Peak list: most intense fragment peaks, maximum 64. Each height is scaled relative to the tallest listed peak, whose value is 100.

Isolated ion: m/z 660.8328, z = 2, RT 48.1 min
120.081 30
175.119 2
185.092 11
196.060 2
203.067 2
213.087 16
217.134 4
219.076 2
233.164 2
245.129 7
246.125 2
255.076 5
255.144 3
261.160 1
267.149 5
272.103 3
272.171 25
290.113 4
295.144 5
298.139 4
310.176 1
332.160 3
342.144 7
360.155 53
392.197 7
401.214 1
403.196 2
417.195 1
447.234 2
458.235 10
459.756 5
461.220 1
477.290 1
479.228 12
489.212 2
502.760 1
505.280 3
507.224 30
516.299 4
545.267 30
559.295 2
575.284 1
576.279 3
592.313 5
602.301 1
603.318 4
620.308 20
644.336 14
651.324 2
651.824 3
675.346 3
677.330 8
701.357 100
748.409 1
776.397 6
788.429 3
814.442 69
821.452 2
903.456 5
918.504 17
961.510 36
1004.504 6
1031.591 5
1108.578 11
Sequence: DPFFLGVSGEPR, 99%
Elemental formula: C61H89N15O18
Calculated monoisotopic mass: 1319.6510 Da
Error: +0.0 ppm
Intensity explained: 85%
Observed mass: 1319.651 Da
Order taken from the database: none
Labelled peaks:
m/z 175.12: y1
m/z 272.17: y2
m/z 401.21: y3
m/z 458.24: y4
m/z 545.27: y5
m/z 644.34: y6
m/z 701.36: y7
m/z 814.44: y8
m/z 961.51: y9
m/z 1108.58: y10
m/z 603.32: y11++
m/z 213.09: b2
m/z 360.16: b3
m/z 507.22: b4
m/z 620.31: b5
m/z 677.33: b6
m/z 776.40: b7
m/z 255.14: y2-NH3
m/z 342.14: b3-H2O
m/z 489.21: b4-H2O
m/z 602.30: b5-H2O
m/z 185.09: a2
m/z 332.16: a3
m/z 479.23: a4
m/z 592.31: a5
m/z 651.82: prec-H2O++
m/z 217.13: int. PF-CO
m/z 233.16: int. FL-CO
m/z 245.13: int. PF
m/z 261.16: int. FL
m/z 267.15: int. FF-CO
m/z 295.14: int. FF
m/z 392.20: int. PFF
m/z 505.28: int. PFFL
m/z 120.08: immonium F

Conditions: Recorded for this sample: run type: standard. Peptides were fragmented with HCD. No biological sample was used; the peptides were synthesised.